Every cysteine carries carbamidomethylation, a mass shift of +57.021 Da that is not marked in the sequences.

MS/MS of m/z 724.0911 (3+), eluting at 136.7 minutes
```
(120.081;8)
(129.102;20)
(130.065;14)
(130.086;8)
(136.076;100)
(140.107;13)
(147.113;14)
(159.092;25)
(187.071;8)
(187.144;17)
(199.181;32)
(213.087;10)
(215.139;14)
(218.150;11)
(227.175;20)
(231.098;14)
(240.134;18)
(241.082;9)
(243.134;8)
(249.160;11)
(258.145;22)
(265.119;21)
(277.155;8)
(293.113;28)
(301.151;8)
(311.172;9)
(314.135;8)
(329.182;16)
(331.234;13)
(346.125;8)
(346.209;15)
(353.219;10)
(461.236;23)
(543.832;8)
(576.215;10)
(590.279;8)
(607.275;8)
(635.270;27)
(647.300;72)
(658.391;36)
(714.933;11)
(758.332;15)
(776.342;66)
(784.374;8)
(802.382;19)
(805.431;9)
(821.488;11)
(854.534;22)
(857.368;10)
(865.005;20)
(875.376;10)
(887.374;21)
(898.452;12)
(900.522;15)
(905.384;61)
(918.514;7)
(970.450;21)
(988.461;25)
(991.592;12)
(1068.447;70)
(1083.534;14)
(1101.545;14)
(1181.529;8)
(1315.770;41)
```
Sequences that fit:
- GVTIASGGVLPNIHPELLAK(prop)K: 0.90
PTMs: propionylation on K20 | Elemental formula: C99H168N26O28 | Error: -0.3 ppm | Bond coverage: 10 of 20 | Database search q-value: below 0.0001 | Protein's organism: Homo sapiens | Neutral mass: 2169.251 Da
Annotation: y1 (147.11), y2 (331.23), y7 (854.53), y8 (991.59), y11 (1315.77), y11 2+ (658.39), y12 2+ (714.93), y15 2+ (821.49), y16 2+ (865.01), y17 2+ (900.52), b3 (258.15), y1-NH3 (130.09), y9-H2O 2+ (543.83), b3-H2O (240.13), b4-H2O (353.22), a2 (129.10), int. SGGV (301.15), int. IASG (329.18)

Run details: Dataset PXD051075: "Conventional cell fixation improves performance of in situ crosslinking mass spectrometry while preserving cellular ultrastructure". The study covers Escherichia coli and Homo sapiens. Live, formaldehyde-fixed or fixed+permeabilized A549 cells labeled with 1 mM NHS ester for 30 min, Tris-quenched, formaldehyde reversed by boiling, SP3 cleanup, trypsin digest, C18 ZipTip; nanoLC C18 50 cm, Orbitrap Eclipse DDA stepped HCD. The proteins underwent trypsin digestion. Instrument: Orbitrap Eclipse, HCD.